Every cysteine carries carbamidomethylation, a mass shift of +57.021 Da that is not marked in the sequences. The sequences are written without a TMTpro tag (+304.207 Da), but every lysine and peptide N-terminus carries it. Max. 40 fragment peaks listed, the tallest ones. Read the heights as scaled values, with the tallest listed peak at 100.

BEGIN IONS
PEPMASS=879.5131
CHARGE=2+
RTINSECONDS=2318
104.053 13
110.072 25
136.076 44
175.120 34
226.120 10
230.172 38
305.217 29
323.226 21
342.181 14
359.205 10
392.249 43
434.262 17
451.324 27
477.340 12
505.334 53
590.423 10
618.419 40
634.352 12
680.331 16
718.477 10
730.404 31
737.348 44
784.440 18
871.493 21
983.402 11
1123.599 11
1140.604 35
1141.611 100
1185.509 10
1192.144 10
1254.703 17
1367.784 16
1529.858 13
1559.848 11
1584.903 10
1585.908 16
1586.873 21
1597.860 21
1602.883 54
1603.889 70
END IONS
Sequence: SLIPSATPQLSPSR (fairly high, 90%)
Chemical formula: C71[13C]7H133N19[15N]2O24
Calculated mass: 1757.0008 Da
Error: +6.2 ppm
Matched intensity: 29%
Backbone bonds with an ion: 6 of 13
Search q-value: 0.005
Precursor neutral mass: 1757.012 Da
Residues whose order the peaks leave open: P4-T7, P8-S11, P12-S13
Interpreted peaks: 175.120 (y1), 359.205 (y3), 784.440 (y7), 1140.604 (y11), 392.249 (b1), 505.334 (b2), 618.419 (b3), 342.181 (y3-NH3), 477.340 (a2), 590.423 (a3), 305.217 (cleaved tag)

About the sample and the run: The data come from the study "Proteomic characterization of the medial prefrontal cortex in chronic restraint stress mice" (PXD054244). The biological source of the sample is Mus musculus. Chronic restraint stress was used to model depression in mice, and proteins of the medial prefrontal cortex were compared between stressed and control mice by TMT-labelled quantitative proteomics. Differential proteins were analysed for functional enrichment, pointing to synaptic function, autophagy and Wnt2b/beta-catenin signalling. Sample details: material: medial prefrontal cortex. Enzyme: trypsin. Acquired on Orbitrap Fusion Lumos.